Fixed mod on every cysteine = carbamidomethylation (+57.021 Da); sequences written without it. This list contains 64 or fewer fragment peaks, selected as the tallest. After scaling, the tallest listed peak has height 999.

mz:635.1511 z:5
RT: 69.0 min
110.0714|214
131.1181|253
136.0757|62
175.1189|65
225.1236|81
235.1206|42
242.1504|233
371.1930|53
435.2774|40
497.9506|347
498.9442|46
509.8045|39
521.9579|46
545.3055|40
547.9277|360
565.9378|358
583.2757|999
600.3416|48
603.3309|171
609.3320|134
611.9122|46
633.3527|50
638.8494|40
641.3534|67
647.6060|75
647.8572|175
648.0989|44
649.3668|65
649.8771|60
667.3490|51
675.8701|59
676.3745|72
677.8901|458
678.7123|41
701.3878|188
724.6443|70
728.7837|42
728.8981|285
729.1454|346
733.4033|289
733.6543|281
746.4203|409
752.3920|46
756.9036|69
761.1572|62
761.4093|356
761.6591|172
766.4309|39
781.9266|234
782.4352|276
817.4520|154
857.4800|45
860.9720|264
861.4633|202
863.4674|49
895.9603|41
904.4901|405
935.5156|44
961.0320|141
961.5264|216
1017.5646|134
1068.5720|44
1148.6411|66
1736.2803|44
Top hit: LQETLGPHYVLLSSAAHGVLYMSLFIRR 90%
Calculated monoisotopic mass: 3170.7063 Da | Observed mass: 3170.719 Da
Matched peaks:
ion	m/z
imm(H)	110.07
imm(Y)	136.08
y1	175.12
b2-NH3	225.12
int. PH	235.12
b2	242.15
b3	371.19
y12 3+	497.95
y14 3+	545.31
y16 3+	603.33
y10 2+	649.37
y11 2+	677.89
y18 3+	678.71
y12 2+	746.42
b14-NH3 2+	761.41
y13 2+	781.93
y13 2+ 13C	782.44
y14 2+	817.45
y15 2+	860.97
y16-NH3 2+	895.96
y16 2+	904.49
y17 2+	961.03
y17 2+ 13C	961.53
y18 2+	1017.56
y8-NH3	1068.57
y20 2+	1148.64

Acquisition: The sample under study is from Homo sapiens. The digesting enzyme was trypsin. The fragmentation method was HCD.